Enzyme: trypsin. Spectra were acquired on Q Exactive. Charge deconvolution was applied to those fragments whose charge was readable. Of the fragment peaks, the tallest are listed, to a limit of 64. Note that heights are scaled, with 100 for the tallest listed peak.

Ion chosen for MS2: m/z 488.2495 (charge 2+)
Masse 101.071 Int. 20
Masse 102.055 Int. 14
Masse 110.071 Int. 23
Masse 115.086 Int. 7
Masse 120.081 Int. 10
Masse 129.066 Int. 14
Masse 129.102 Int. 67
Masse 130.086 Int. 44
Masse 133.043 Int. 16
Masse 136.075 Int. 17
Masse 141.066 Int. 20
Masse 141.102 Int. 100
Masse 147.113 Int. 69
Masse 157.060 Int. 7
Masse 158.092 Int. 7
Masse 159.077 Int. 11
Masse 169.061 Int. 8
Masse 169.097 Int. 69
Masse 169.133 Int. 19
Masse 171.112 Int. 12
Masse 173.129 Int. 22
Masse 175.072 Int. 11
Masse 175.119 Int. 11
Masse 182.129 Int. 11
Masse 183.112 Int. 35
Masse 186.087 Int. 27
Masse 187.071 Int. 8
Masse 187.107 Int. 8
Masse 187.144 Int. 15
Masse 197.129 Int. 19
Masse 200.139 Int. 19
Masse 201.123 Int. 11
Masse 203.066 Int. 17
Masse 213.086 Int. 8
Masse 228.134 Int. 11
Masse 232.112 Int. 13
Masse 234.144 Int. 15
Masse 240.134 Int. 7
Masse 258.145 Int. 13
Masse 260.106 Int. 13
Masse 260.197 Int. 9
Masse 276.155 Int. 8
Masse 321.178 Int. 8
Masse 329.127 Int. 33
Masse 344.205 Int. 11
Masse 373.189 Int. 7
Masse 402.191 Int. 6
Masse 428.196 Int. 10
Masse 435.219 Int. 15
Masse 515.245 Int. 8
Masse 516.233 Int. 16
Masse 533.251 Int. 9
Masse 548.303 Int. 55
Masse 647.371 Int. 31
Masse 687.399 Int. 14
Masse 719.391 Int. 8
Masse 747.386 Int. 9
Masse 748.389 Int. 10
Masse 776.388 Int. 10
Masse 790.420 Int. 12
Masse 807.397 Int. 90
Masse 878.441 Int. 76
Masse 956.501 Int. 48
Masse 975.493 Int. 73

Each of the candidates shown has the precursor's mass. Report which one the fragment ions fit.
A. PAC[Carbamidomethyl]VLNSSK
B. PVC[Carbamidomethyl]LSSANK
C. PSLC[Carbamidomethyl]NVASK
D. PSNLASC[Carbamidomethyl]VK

A (PAC[Carbamidomethyl]VLNSSK). The b and y ion matches total 11 for A, 3 for B, 3 for C and 2 for D.

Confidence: firm
Assigned peaks:
- 129.102: y1-H2O
- 130.086: y1-NH3
- 133.043: imm C(cam)
- 141.102: a2
- 147.113: y1
- 157.060: internal SS-H2O
- 169.097: b2
- 175.072: internal SS
- 200.139: internal LN-CO
- 228.134: internal LN
- 232.112: internal C[Carbamidomethyl]V-CO
- 234.144: y2
- 260.106: internal C[Carbamidomethyl]V
- 321.178: y3
- 329.127: b3
- 373.189: internal C[Carbamidomethyl]VL
- 428.196: b4
- 435.219: y4
- 548.303: y5
- 647.371: y6
- 807.397: y7
- 878.441: y8
- 975.493: precursor